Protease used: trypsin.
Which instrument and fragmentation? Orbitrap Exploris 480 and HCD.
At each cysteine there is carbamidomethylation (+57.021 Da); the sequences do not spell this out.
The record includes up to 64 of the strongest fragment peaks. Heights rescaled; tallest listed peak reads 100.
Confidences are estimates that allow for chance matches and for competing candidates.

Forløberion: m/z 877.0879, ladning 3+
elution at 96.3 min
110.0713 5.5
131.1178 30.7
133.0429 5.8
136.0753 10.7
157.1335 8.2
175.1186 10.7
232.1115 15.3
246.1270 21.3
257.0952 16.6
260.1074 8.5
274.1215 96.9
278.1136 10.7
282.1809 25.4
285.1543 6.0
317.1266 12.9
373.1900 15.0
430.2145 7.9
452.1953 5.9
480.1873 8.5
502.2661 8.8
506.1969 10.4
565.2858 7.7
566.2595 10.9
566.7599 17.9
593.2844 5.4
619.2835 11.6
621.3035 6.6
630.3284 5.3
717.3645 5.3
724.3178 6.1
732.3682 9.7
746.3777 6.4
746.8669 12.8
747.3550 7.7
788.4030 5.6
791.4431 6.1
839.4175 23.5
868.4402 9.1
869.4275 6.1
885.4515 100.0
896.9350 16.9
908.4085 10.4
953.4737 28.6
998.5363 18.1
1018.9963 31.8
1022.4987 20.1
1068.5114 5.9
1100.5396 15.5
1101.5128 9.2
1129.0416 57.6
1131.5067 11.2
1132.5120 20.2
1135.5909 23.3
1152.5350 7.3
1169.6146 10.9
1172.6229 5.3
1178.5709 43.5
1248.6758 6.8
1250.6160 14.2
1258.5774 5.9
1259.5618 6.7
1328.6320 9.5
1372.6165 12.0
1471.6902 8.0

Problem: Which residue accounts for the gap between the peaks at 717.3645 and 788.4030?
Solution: The spacing comes out at 71.0385. That corresponds to alanine (A), residue mass 71.0371.

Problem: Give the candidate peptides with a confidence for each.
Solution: ICVGYMLDGEQIDHLPASQGAQAR
ID confidence: secure, 99%

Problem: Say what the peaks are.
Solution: imm(H) 110.07, imm(C(cam)) 133.04, imm(Y) 136.08, y1 175.12, internal CV-CO 232.11, a2 246.13, internal CV 260.11, b2 274.12, internal LPA 282.18, internal CVG 317.13, b3 373.19, b4 430.21, internal CVGY 480.19, y5 502.27, b5 593.28, y6 630.33, y7 717.36, b6 724.32, y14++ 746.38, y8 788.40, y16++ 839.42, y9-NH3 868.44, y9 885.45, y17++ 896.94, y18++ 953.47, y10 998.54, y19++ 1019.00, y20++ 1100.54, y21++ 1129.04, y11 1135.59, y22++ 1178.57, y12 1250.62, y23++ 1258.58

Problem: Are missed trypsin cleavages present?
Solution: Zero.